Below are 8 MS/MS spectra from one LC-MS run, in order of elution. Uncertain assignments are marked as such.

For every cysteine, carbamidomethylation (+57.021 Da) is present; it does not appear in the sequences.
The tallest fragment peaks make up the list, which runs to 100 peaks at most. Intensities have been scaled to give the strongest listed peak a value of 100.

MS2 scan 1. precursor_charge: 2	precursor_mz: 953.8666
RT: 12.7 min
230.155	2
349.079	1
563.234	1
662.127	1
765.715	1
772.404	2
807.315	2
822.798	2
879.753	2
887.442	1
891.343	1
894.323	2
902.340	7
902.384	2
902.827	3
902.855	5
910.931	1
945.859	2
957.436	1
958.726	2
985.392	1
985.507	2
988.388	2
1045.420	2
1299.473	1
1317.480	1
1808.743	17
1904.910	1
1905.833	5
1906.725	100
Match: YVTKPNS(ph)DDEDDGDEK 75% / YVT(ph)KPNSDDEDDGDEK 15%
The doubt is over which residue is modified.
Protein match: Ubiquitin carboxyl-terminal hydrolase 11 (USP11, P51784)
Labelled peaks, taking the likeliest candidate: 563.23 is y5, 807.32 is y7, 822.80 is y14(2+), 985.39 is b8, 1317.48 is y12-H3PO4, 772.40 is b7-H3PO4, 887.44 is b8-H3PO4, 1906.73 is parent

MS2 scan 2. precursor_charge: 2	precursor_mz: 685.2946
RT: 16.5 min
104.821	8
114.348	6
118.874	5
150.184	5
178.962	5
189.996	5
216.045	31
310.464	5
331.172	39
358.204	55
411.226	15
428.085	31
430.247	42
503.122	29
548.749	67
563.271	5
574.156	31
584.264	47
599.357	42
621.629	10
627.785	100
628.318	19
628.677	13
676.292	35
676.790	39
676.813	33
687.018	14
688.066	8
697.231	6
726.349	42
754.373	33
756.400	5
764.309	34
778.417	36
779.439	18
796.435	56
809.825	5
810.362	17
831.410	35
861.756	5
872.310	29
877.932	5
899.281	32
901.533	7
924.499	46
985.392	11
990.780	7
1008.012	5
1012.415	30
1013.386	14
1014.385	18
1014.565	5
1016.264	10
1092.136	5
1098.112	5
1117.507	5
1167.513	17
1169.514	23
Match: DSY(ph)GATSHLPNK 99%
Molecular formula: C55H85N16O23P
Protein match: PHD finger protein 19 (PHF19, Q5T6S3)
Labelled peaks: 358.20 is y3, 796.44 is y7, 924.50 is y9, 1167.51 is y10, 584.26 is y10(2+), 627.79 is y11(2+), 503.12 is b4, 574.16 is b5, 899.28 is b8, 778.42 is y7-H2O, 428.09 is b3-H2O, 676.29 is parent-H2O(2+), 676.79 is parent-NH3(2+)

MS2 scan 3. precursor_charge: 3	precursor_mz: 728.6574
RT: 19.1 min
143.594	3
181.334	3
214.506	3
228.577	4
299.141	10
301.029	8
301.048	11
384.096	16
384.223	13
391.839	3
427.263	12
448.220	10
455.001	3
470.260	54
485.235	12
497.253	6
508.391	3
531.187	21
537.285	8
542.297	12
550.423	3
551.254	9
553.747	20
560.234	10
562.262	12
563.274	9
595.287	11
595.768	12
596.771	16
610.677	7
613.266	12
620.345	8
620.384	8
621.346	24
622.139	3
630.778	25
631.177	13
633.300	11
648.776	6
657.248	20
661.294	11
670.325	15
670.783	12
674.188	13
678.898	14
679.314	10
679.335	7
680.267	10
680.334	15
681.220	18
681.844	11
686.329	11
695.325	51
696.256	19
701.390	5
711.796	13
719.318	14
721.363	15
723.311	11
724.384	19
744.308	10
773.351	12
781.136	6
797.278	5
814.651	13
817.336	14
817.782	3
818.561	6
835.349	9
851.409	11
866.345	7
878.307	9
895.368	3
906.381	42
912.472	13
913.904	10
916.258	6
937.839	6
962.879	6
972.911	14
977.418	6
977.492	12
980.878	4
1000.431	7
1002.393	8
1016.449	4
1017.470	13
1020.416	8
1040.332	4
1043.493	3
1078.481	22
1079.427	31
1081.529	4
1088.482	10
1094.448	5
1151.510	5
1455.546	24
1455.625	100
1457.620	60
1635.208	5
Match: IQAAAST(ph)PTNATAASDANTGDR 75% / IQAAAS(ph)TPTNATAASDANTGDR 10% / anything else 15%
The doubt is over which residue is modified.
Protein match: Glycogen synthase kinase-3 beta (GSK3B, P49841)
Labelled peaks, taking the likeliest candidate: 448.22 is y4, 562.26 is y5, 633.30 is y6, 835.35 is y8, 906.38 is y9, 977.42 is y10, 1078.48 is y11, 384.22 is b4, 542.30 is b6, 723.31 is b7, 817.34 is y8-H2O, 1088.48 is b11-H2O

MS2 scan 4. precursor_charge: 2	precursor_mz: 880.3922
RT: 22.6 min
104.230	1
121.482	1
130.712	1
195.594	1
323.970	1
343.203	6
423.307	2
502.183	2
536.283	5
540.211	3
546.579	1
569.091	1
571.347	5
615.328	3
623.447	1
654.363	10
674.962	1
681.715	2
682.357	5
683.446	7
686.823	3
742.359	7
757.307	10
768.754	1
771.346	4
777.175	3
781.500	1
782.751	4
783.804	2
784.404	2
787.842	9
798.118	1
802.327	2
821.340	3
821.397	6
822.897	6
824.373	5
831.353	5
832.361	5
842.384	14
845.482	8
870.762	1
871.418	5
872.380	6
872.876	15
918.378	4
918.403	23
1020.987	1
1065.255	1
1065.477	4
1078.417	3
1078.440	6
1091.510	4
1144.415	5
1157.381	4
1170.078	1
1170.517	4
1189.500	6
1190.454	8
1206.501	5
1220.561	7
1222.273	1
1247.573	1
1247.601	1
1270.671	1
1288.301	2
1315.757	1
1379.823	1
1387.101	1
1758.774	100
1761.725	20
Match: AGGGPTLQCPPPSS(ph)PEK 85% / anything else 15%
Molecular formula: C71H115N20O28PS
Protein match: Membrane-bound acylglycerophosphatidylinositol O-acyltransferase MBOAT7 (MBOAT7, Q96N66)
Labelled peaks: 540.21 is y4, 821.34 is y7, 918.40 is y8, 1078.42 is y9, 1206.50 is y10, 787.84 is y14(2+), 682.36 is b8, 842.38 is b9, 1220.56 is b13, 536.28 is b7-H2O, 824.37 is b9-H2O, 654.36 is a8

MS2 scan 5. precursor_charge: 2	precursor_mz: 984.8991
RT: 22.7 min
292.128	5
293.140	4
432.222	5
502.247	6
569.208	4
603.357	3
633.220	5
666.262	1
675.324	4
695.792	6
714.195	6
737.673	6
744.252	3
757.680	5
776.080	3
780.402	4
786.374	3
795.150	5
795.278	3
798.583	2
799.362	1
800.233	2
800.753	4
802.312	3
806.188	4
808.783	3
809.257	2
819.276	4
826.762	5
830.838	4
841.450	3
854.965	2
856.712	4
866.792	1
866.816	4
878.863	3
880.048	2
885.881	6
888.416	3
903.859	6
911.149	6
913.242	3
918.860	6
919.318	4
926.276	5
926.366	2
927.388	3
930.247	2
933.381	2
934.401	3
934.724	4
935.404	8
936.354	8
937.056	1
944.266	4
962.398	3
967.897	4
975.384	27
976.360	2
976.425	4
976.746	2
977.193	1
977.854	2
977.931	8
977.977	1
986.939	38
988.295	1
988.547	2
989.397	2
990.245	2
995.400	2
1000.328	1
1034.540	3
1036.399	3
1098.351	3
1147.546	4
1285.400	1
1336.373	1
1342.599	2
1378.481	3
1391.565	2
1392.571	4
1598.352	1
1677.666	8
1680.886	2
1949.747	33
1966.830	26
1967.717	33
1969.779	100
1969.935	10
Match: YQTGEY(ph)LTEQEDEQR 60% / YQTGEYLT(ph)EQEDEQR 30%
The doubt is over which residue is modified.
Protein match: BCL-6 corepressor-like protein 1 (BCORL1, Q5H9F3)
Labelled peaks, taking the likeliest candidate: 432.22 is y3, 933.38 is y7, 695.79 is y10(2+), 1677.67 is y13, 292.13 is b2, 1036.40 is b8, 830.84 is y13-NH3(2+)

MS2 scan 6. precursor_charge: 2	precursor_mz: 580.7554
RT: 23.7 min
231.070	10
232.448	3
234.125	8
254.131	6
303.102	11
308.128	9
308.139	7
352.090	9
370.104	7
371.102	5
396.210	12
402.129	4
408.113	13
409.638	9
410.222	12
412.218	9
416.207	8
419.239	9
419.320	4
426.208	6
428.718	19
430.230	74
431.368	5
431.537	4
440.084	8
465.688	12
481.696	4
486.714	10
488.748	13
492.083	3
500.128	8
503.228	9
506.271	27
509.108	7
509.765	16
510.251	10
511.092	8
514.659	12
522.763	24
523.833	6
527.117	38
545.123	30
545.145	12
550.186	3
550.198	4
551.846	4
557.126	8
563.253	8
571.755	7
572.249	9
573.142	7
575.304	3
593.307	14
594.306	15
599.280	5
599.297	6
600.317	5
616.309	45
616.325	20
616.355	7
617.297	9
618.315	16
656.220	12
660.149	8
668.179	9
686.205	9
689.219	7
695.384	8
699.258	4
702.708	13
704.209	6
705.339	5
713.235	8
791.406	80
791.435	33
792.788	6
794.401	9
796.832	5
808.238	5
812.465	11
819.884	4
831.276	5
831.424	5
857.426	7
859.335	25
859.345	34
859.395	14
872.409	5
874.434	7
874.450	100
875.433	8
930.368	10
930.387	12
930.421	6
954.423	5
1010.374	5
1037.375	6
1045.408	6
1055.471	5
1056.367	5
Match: STT(ph)PTSSPFR 85% / S(ph)TTPTSSPFR 10%
The doubt is over which residue is modified.
Molecular formula: C46H74N13O20P
Protein match: Protein PRRC2C (PRRC2C, Q9Y520)
Labelled peaks, taking the likeliest candidate: 419.24 is y3, 506.27 is y4, 593.31 is y5, 791.41 is y7, 396.21 is y7(2+), 486.71 is y8(2+), 370.10 is b3, 575.30 is y5-H2O, 874.45 is y8-H3PO4, 954.42 is y8-H2O, 1055.47 is y9-H2O, 352.09 is b3-H2O, 550.19 is b5-H2O, 571.76 is parent-H2O(2+), 572.25 is parent-NH3(2+), 617.30 is internal PTSSPF

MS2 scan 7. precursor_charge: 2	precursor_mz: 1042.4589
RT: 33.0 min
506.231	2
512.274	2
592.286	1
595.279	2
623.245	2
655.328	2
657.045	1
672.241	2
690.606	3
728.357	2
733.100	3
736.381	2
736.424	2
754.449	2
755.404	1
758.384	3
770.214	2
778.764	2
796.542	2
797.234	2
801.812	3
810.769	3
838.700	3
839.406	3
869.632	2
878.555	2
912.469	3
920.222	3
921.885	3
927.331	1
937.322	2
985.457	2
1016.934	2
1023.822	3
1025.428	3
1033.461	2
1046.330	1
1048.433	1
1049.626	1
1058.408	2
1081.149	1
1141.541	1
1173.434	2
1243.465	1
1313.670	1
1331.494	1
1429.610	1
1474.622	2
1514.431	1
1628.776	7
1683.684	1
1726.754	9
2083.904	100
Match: ELDPSLVSANDS(ph)PSGMQTR 70% / ELDPSLVSANDSPS(ph)GMQTR 15%
The doubt is over which residue is modified.
Protein match: Telomere-associated protein RIF1 (RIF1, Q5UIP0)
Labelled peaks, taking the likeliest candidate: 592.29 is y5, 1058.41 is y9, 1243.47 is y11, 1726.75 is y16, 655.33 is b6, 912.47 is b9, 1141.54 is b11, 1628.78 is y16-H3PO4, 736.38 is b7-H2O, 1474.62 is b14-H2O, 1033.46 is parent-H2O(2+), 2083.90 is parent

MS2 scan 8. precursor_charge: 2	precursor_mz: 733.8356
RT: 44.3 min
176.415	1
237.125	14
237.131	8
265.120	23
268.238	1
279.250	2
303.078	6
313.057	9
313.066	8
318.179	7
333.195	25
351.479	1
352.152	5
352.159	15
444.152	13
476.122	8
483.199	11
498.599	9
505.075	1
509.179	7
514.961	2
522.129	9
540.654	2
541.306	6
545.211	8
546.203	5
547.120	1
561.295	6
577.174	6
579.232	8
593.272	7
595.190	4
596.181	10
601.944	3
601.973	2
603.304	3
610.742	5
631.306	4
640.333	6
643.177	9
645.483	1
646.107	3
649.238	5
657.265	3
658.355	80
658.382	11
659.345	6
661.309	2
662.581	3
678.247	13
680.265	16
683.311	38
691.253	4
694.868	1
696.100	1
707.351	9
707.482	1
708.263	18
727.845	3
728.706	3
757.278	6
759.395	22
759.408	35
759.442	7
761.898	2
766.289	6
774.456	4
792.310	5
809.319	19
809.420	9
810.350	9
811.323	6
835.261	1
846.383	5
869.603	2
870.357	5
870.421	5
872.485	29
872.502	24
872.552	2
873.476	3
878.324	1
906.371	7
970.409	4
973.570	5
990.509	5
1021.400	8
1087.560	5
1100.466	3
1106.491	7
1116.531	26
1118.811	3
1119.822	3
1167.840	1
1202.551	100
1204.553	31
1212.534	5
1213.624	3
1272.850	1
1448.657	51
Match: TYSY(ph)LTPDLWK 99%
Molecular formula: C67H96N13O22P
Protein match: Small ribosomal subunit protein uS5 (RPS2, P15880)
Labelled peaks: 333.20 is y2, 561.30 is y4, 658.36 is y5, 759.41 is y6, 872.49 is y7, 1202.55 is y9, 683.31 is y10(2+), 265.12 is b2, 352.15 is b3, 595.19 is b4, 708.26 is b5, 809.32 is b6, 906.37 is b7, 1021.40 is b8, 640.33 is y5-H2O, 593.27 is y9-NH3(2+), 577.17 is b4-H2O, 237.13 is a2, 444.15 is internal SY(ph)L

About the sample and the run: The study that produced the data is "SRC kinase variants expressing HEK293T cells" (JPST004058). Species: Homo sapiens. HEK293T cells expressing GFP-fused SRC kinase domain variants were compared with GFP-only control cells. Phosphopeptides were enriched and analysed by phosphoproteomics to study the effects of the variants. Sample details: strain: HEK293T; material: cell lysate; extract: TiO2 phosphopeptide enrichment. Digestion: trypsin.